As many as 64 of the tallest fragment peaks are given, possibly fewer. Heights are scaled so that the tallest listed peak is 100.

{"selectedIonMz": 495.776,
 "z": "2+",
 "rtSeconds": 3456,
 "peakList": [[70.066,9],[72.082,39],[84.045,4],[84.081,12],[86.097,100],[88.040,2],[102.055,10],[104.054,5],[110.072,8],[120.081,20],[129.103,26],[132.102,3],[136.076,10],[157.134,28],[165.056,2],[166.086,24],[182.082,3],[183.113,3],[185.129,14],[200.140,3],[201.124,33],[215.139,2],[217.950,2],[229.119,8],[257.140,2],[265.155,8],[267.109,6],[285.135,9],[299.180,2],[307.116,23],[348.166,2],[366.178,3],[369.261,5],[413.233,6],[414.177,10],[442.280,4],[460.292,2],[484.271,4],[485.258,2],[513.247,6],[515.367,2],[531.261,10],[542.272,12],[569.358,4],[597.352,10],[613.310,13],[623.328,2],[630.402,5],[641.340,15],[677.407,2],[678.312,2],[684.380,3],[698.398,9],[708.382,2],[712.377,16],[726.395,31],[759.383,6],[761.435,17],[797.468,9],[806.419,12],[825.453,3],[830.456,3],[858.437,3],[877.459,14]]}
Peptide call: LAKFHEVF
Confidence: 0.99
Alternatives: nothing close
PTMs: none
Formula: C49H71N11O11
Intensity explained: 70%
Taxon: Homo sapiens
Residues whose order the peaks leave open: K3-F4
Fragment ions: V immonium 72.08, E-H2O immonium 84.05, K-NH3 immonium 84.08, L/I immonium 86.10, E immonium 102.06, H immonium 110.07, F immonium 120.08, a2 157.13, y1 166.09, b2 185.13, internal AK 200.14, internal EV-CO 201.12, internal EV 229.12, internal FH-CO 257.14, y2 265.16, internal HE 267.11, internal FH 285.14, b5++ 299.18, internal HEV-H2O 348.17, internal HEV 366.18, b7++ 413.23, internal FHE 414.18, b4-H2O 442.28, b4 460.29, internal AKFH 484.27, y4-H2O 513.25, y4 531.26, internal KFHE 542.27, a5 569.36, b5 597.35, a6 698.40, b6-H2O 708.38, b6 726.40, y6 806.42, y7 877.46

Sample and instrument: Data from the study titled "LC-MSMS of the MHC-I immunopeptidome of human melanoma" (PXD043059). Sample organism: Homo sapiens. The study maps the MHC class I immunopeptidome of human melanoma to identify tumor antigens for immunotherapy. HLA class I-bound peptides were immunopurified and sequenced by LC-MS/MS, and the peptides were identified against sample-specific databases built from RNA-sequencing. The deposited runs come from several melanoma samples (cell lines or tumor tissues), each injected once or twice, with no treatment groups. Sample details: extract: MHC class I immunoprecipitated peptides. The peptides went into the measurement without being digested by a protease. Instrument: orbitrap.